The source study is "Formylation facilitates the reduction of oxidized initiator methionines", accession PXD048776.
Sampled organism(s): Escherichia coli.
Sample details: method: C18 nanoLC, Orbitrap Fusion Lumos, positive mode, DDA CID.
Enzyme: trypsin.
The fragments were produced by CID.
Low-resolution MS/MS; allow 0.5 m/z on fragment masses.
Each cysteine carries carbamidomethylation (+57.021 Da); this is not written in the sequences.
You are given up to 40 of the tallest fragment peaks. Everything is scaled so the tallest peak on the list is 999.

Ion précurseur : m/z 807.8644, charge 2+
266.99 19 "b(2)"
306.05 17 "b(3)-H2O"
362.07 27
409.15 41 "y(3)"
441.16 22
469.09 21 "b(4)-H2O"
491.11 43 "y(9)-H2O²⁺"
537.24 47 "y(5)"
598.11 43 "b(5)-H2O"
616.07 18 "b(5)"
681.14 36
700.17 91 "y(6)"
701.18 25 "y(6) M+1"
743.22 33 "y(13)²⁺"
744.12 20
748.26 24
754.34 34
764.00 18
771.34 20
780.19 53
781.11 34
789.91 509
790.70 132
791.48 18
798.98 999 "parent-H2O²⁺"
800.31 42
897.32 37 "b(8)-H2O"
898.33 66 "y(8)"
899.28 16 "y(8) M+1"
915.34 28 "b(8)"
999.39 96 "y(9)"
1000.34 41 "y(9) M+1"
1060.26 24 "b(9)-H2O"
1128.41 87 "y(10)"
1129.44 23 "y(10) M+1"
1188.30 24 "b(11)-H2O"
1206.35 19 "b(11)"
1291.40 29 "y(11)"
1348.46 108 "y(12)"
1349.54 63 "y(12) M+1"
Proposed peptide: EHGYETVVM[+31.9898]GASFR (confidence 90%)
Mods: dioxidation on M9 | Molecular formula: C69H103N19O24S | Monoisotopic mass: 1613.7144 Da | Error: -0.1 ppm | Matched intensity: 68% | Species: Escherichia coli | Order not fixed by the main ion series: G10-A11, S12-R14